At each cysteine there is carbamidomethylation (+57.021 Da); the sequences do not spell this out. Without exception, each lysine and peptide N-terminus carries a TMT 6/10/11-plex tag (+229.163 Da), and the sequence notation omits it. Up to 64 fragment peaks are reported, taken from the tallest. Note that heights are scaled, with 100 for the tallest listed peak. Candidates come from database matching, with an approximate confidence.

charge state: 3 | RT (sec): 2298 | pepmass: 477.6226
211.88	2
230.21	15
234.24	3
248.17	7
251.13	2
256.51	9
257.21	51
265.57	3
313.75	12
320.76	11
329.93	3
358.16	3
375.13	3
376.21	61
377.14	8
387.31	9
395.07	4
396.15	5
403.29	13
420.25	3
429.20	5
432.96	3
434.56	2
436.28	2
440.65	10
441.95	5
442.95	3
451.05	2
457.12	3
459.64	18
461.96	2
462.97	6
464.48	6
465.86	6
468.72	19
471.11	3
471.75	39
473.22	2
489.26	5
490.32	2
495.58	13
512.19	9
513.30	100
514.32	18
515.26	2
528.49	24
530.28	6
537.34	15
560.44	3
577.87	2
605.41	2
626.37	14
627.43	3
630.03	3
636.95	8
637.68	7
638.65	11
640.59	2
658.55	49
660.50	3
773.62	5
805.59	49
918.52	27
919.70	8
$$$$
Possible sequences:
* QATQFLHK | confident
Mods: only the fixed ones
Theoretical neutral mass: 1429.8447 Da
Mass error: +0.9 ppm
Bond coverage: 7 of 7
Order not fixed by the main ion series: none
Fragment ions: y(2) (513.30) | y(1) (376.21) | y(2)^2+ (257.21) | b(4) (658.55) | b(5) (805.59) | precursor-18^3+ (471.75) | b(6) (918.52) | b(7)^2+ or y(7)-18^2+ (528.49) | b(6)^2+ (459.64) | y(2) 13C (514.32) | y(7)^2+ (537.34) | y(3) (626.37) | b(5)^2+ (403.29) | y(3)^2+ (313.75) | b(4)-18^2+ (320.76) | b(3)-18 (512.19) | y(4)^2+ (387.31) | y(1) 13C (377.14) | b(6) 13C (919.70) | b(3) (530.28) | b(2) (429.20) | y(4) (773.62) | b(1) (358.16) | y(3) 13C (627.43)

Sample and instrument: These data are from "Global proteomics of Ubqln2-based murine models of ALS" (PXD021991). Organisms in this study: Homo sapiens and Mus musculus. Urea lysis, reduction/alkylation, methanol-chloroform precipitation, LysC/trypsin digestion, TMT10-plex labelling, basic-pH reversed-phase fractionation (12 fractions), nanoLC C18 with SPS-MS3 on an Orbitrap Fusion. Experimental condition: material: hippocampus; tmt channels: Ubqln2 knockout and wild type littermates mixed; method: TMT10-plex SPS-MS3, Orbitrap Fusion; fraction: 2. Proteolysis: trypsin. Fragmented by CID. Fragment m/z values are accurate only to about 0.5.